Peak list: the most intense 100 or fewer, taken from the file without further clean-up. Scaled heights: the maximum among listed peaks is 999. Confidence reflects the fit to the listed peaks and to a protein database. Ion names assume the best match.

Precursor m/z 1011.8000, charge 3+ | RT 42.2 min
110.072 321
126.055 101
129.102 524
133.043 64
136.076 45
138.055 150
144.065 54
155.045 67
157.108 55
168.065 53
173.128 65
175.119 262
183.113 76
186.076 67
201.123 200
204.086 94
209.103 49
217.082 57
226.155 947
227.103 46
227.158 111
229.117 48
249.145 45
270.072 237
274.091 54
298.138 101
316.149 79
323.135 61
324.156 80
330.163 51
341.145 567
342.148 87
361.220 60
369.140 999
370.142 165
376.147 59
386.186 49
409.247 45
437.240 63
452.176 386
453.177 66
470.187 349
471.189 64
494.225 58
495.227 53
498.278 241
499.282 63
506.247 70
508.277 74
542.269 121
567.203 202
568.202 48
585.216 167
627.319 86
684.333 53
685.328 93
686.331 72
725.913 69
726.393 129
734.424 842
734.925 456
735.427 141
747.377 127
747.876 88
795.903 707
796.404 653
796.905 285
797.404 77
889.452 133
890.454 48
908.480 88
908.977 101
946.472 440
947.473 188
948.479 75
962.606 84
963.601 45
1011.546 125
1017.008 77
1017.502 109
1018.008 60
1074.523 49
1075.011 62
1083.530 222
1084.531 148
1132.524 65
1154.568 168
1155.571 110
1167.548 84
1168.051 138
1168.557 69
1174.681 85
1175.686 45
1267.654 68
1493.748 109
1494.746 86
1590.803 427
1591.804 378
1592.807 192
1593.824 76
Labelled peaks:
ion	m/z
y1 +R	175.119
y3 +SV	361.220
y4 +H	498.278
y5 +E	627.319
y6 +V	726.393
y7 +Y	889.452
y8 +G	946.472
y9 +H	1083.530
y9²⁺	542.269
y10 +A	1154.568
y11 +I	1267.654
y13 +PE	1493.748
y13²⁺	747.377
y14 +P	1590.803
y14²⁺	795.903
y16²⁺ +PK	908.480
y18²⁺ +GC(+57.02)	1017.008
y19²⁺ +D	1074.523
y21²⁺ +AD	1167.548
y1-H2O	157.108
int DVT-H2O	298.138
int DVT	316.149
int PPE	324.156
int TDI	330.163
int C(+57.02)PK	386.186
int PPEI	437.240
int PPEIA	508.277
imm(H)	110.072
imm(C(cam))	133.043
imm(Y)	136.076
y4 13C	499.282
y13²⁺ 13C	747.876
y14²⁺ 13C	796.404
y14²⁺ 13C2	796.905
y14²⁺ 13C3	797.404
y7 13C	890.454
y16²⁺ 13C	908.977
y8 13C	947.473
y8 13C2	948.479
y18²⁺ 13C	1017.502
y18²⁺ 13C2	1018.008
y9 13C	1084.531
y10 13C	1155.571
y21²⁺ 13C	1168.051
y21²⁺ 13C2	1168.557
y13 13C	1494.746
y14 13C	1591.804
y14 13C2	1592.807
y14 13C3	1593.824
Candidate: (+42.01)-NDVTDIADDGC(+57.02)PKPPEIAHGYVEHSVR
Reliability: 0.99
Modifications: acetylation on the N-terminus and carbamidomethylation on C11
Molecular formula: C129H197N37O46S
Theoretical neutral mass: 3032.3934 Da
Precursor mass error: -5.0 ppm
Explained intensity: 46%
From protein: Haptoglobin (HP, P00738)
Location: 23-49
Organism: Homo sapiens
Order not shown by the fragments: N1-I6, A7-D8, G10-C11, P12-K13, P15-E16, S25-V26

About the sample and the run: The biological source of the sample is Homo sapiens. Conditions of this sample: material: peripheral blood mononuclear cell culture supernatant; treatment: untreated control; extract: secreted proteins; method: Q Exactive shotgun proteomics. MS/MS fragmentation: HCD.